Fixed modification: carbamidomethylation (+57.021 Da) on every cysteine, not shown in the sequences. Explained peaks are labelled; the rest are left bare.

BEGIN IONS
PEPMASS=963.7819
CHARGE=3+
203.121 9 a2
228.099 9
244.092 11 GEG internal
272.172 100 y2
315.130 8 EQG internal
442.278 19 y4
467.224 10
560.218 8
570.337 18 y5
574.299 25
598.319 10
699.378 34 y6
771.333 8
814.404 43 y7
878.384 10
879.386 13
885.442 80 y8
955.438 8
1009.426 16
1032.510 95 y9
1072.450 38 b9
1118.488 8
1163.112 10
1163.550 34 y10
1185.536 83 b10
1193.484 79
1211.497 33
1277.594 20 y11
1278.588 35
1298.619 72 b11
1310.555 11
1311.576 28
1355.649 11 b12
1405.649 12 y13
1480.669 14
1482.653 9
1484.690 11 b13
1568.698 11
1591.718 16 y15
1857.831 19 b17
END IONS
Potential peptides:
1. VMTESNHCLLIGEGANMFADEQGIPR	99%
Modifications: only the fixed ones
Monoisotopic mass: 2888.3255 Da
Mass error: -0.6 ppm
Matched intensity: 67%
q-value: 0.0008
Organism: Nematostella vectensis
Measured neutral mass: 2888.324 Da
Order not fixed by the main ion series: V1-L9, G14-A15, G23-I24, P25-R26

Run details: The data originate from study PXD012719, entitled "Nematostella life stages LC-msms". The sample was obtained from Nematostella vectensis. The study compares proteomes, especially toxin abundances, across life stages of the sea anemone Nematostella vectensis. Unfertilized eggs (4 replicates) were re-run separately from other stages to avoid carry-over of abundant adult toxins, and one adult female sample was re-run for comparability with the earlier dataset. The peptides come from proteins digested with trypsin. For these measurements the instrument was Q Exactive. Fragments with a clear isotope pattern were recalculated as singly charged ions.